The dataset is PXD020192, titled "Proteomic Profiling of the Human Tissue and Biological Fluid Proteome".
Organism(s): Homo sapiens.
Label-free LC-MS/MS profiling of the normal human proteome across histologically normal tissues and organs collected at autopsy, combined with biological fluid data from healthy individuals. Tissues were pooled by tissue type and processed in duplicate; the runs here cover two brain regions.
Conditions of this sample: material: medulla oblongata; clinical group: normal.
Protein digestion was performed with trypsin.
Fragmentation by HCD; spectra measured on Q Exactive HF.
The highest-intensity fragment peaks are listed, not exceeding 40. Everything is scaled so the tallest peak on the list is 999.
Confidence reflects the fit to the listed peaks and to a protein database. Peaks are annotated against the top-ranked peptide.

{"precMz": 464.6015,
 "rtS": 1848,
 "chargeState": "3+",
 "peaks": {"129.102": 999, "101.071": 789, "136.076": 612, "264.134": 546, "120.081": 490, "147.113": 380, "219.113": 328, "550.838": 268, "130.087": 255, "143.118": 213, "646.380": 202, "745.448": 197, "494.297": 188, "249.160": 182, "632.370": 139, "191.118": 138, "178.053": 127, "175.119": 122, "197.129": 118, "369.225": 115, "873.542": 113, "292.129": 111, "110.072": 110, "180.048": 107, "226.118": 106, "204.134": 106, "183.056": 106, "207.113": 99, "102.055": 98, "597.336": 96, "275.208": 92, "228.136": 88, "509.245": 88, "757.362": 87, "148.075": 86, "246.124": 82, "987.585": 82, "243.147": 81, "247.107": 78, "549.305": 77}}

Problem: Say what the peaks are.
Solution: 147.113 = y1, 275.208 = y2, 646.380 = y5, 745.448 = y6, 873.542 = y7, 987.585 = y8, 494.297 = y8^2, 550.838 = y9^2, 632.370 = y10^2, 292.129 = b2, 129.102 = y1-18, 130.087 = y1-17, 101.071 = a1, 264.134 = a2, 228.136 = int(IN), 243.147 = int(NK), 102.055 = imm. E, 136.076 = imm. Y

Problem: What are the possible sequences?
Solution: [Carbamidomethyl]-AYINKVEELKK
Probability: 85%
Also possible: none in contention

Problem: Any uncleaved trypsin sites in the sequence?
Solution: No cut occurred after K5 and K10, so the count is 2.

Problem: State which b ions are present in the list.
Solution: b2.

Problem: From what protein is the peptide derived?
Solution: Acyl-CoA-binding protein (DBI, P07108), residues 73 to 83.